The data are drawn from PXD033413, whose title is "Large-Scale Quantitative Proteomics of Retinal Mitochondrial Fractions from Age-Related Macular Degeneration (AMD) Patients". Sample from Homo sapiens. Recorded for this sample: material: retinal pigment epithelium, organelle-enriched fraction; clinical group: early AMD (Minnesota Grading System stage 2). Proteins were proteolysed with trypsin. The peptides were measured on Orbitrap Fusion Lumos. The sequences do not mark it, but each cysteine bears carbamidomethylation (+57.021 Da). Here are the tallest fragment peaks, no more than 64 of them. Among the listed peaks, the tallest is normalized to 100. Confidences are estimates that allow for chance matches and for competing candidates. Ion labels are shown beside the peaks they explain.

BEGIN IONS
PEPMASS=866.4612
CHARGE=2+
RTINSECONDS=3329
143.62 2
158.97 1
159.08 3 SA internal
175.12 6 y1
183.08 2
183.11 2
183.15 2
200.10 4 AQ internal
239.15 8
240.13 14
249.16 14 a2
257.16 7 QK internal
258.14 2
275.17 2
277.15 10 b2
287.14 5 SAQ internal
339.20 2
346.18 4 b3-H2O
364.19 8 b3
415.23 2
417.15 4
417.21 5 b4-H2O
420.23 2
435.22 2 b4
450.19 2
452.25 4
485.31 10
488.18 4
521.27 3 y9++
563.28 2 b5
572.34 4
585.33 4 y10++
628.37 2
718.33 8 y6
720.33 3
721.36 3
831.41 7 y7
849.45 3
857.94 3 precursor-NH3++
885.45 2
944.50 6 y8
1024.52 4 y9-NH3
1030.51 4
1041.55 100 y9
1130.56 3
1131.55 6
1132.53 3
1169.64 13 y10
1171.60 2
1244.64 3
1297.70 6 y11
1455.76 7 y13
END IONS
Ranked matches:
1. YLSAQKPLLND(-h2o)GQFR (confidence 85%)
Modified residues: dehydration on D11 | Formula: C79H122N22O22 | Matched intensity: 69% | Backbone bonds with an ion: 9 of 14 | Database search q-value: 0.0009 | Order not fixed by the main ion series: Y1-L2, N10-F14